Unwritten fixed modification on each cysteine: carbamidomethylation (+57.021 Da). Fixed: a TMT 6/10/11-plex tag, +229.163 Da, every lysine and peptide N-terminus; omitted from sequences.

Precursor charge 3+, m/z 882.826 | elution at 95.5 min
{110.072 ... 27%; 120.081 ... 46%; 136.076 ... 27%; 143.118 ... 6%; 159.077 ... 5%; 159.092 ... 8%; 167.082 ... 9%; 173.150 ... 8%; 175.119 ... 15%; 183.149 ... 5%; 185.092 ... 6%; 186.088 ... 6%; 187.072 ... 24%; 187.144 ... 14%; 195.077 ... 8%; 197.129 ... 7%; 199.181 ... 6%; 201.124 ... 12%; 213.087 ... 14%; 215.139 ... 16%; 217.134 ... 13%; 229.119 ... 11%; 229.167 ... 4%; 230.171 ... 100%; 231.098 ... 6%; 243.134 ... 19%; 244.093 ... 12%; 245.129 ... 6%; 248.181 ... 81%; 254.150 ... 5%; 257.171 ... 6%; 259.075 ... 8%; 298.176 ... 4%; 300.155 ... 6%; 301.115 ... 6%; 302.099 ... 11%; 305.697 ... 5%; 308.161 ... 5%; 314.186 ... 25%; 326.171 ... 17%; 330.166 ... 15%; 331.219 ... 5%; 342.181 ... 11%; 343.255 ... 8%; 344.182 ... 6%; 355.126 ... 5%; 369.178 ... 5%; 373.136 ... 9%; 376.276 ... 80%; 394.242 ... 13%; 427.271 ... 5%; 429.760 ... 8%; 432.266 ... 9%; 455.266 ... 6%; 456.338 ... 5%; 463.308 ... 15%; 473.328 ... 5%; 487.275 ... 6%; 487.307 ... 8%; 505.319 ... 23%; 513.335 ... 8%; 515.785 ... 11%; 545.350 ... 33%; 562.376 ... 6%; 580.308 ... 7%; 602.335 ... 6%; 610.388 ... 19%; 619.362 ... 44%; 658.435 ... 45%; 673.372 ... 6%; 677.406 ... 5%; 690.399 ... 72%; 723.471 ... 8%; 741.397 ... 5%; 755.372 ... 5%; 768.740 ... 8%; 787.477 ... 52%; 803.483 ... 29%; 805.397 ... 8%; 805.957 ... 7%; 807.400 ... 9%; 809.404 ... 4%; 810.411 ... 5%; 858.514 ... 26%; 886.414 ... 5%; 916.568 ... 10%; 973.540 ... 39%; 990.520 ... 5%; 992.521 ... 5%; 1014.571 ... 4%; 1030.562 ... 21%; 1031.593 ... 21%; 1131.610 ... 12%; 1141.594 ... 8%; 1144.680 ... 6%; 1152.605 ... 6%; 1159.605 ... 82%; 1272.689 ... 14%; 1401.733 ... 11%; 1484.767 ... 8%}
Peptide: TTLLEADGELETIDLIANEK, probability 99%
Elemental formula: C110[13C]8H198N24[15N]2O41 | Monoisotopic mass: 2645.4417 Da | Intensity explained: 63% | Bonds covered: 19 of 19 | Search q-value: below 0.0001 | Protein: DNA gyrase subunit A (gyrA, Q31RN3) | Protein positions: 488-507 | Protein's organism: Synechococcus elongatus | Observed mass: 2645.456 Da | Order not fixed by the main ion series: none
Identified fragments:
159.077	AD-CO internal
186.088	AN internal
187.072	AD internal
187.144	TL-CO internal
197.129	TL-H2O internal
201.124	ID-CO internal
213.087	ET-H2O internal
215.139	TL internal
229.119	ID internal
230.171	intact tag
231.098	ET internal
243.134	LE internal
244.093	NE internal
300.155	GEL internal
302.099	DGE internal
326.171	LET-H2O internal
330.166	TID internal
331.219	b1
344.182	LET internal
373.136	EADG internal
376.276	y1
432.266	b2
487.307	y2-H2O
505.319	y2
545.350	b3
602.335	y3-NH3
619.362	y3
658.435	b4
673.372	y4-NH3
690.399	y4
787.477	b5
803.483	y5
858.514	b6
916.568	y6
973.540	b7
1014.571	y7-NH3
1030.562	b8
1031.593	y7
1131.610	a9
1141.594	b9-H2O
1144.680	y8
1159.605	b9
1272.689	b10
1401.733	b11
1484.767	b12-H2O

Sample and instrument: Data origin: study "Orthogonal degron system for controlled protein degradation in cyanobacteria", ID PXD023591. The origin of the sample is Synechococcus elongatus PCC 7942 = FACHB-805. Acetone precipitation, TFE-assisted reduction/alkylation, trypsin/LysC digestion, C18 StageTip cleanup, TMT labelling and pooling; nanoLC C18 125-min gradient on Q Exactive HF-X, top-15 HCD DDA. The sample: strain: PCC 7942; method: TMT labelling, nanoLC-MS/MS Q Exactive HF-X, HCD DDA; mixed conditions: uninduced, 2 h induced, 4 h induced degron system (3 replicates each). The digestion used trypsin.